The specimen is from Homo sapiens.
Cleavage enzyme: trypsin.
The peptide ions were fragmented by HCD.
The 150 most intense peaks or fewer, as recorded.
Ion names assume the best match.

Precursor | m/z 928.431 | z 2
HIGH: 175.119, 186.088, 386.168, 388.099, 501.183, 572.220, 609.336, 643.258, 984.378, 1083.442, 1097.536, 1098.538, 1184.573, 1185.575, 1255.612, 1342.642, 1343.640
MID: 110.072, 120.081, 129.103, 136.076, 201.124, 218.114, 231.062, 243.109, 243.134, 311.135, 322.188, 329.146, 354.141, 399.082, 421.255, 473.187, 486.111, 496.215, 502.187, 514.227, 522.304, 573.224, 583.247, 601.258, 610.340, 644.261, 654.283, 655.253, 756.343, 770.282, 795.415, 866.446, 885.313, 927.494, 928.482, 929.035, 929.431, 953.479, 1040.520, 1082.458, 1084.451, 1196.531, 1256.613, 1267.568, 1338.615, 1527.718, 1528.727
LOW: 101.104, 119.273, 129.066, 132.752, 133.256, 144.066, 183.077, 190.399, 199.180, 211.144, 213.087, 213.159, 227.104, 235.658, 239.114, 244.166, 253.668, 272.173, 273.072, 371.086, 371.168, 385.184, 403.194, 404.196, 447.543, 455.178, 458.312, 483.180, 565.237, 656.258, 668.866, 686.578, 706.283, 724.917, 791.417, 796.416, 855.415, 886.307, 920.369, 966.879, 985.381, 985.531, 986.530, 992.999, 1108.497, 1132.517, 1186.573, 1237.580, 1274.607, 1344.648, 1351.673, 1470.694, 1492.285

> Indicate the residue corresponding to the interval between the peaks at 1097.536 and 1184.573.
The residue mass of serine (S) is 87.032, which matches the gap of 87.037.

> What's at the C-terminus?
R = arginine.

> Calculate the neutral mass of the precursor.
It is 1854.847 Da, since (m/z − 1.00728) × 2 gives that value.

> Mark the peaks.
- y1 +R, 175.12
- y2 +F, 322.19
- y3 +V, 421.26
- y4 +T, 522.30
- y5 +S, 609.34
- y6 +W, 795.42
- y7 +A, 866.45
- y8 +S, 953.48
- y9 +S, 1040.52
- y10 +G, 1097.54
- y11 +S, 1184.57
- y12 +A, 1255.61
- y13 +S, 1342.64
- y14 +Q, 1470.69
- y15 +G, 1527.72
- b1 +[Acetyl]-T, 144.07
- b3 +GQ, 329.15
- b4 +G, 386.17
- b5 +Q, 514.23
- b6 +S, 601.26
- b2-H2O, 183.08
- b3-H2O, 311.14
- b5-H2O, 496.22
- b6-H2O, 583.25
- b7-H2O, 654.28
- internal-GQ, 186.09
- internal-TV, 201.12
- internal-GQG, 243.11
- internal-GQGQ, 371.17
- imm F, 120.08
- y5 M+1, 610.34
- y6 M+1, 796.42
- y10 M+1, 1098.54
- y11 M+1, 1185.58
- y11 M+2, 1186.57
- y12 M+1, 1256.61
- y13 M+1, 1343.64
- y13 M+2, 1344.65
- y15 M+1, 1528.73

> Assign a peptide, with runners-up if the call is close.
[Acetyl]-TGQGQSASGSSAWSTVFR
Estimated confidence: very high
Other candidates: n/a

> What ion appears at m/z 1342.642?
The annotation at m/z 1342.642 is y13, which stands for the last 13 residues (SASGSSAWSTVFR), charge 1+.

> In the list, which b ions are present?
b1, b3, b4, b5 and b6.

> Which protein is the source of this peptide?
Solute carrier family 25 member 32 (SLC25A32, Q9H2D1), residues 2 to 19.

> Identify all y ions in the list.
y1, y2, y3, y4, y5, y6, y7, y8, y9, y10, y11, y12, y13, y14 and y15.